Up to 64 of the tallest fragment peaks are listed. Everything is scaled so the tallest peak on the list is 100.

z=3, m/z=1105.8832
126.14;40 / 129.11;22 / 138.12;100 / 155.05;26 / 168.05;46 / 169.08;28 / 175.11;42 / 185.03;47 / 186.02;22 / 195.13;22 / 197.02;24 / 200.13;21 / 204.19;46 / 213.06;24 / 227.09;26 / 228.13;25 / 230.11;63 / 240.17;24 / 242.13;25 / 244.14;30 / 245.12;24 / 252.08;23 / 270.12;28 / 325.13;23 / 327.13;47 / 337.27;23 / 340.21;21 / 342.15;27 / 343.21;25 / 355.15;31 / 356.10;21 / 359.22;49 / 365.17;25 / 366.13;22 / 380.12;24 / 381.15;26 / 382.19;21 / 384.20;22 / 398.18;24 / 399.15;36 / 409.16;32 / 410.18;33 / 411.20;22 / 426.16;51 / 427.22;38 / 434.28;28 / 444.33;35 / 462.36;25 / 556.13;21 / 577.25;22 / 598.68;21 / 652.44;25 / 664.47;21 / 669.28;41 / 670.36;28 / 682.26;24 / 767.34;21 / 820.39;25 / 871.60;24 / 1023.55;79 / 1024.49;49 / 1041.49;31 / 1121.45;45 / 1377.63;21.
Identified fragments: nothing assigned
Proposed sequence: no confident match

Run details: Sample species: Mus musculus. The peptides were measured on Orbitrap Fusion Lumos. The fragment scans are low resolution (about ±0.5 m/z).